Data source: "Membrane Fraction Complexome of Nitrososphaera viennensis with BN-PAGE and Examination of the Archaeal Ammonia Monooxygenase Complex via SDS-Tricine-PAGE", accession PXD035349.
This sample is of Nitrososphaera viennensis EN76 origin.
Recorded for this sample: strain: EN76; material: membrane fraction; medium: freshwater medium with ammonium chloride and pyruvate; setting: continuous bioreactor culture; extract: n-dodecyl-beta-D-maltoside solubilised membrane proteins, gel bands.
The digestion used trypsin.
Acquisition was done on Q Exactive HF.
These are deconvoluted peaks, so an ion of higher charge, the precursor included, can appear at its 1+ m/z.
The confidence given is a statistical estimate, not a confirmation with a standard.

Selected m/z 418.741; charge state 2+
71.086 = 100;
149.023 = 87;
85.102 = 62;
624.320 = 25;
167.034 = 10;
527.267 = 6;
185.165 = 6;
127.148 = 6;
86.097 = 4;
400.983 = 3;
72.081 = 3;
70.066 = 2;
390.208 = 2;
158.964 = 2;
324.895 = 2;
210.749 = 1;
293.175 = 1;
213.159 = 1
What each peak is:
624.320 → y5
527.267 → y4
185.165 → a2
86.097 → imm L/I
72.081 → imm V
70.066 → imm P
390.208 → y3
213.159 → b2
Peptide: VIPHNTR (very likely)
Modified residues: none; Formula: C36H61N13O10; Calculated mass: 835.4664 Da; Species: Nitrososphaera viennensis; Neutral mass: 835.467 Da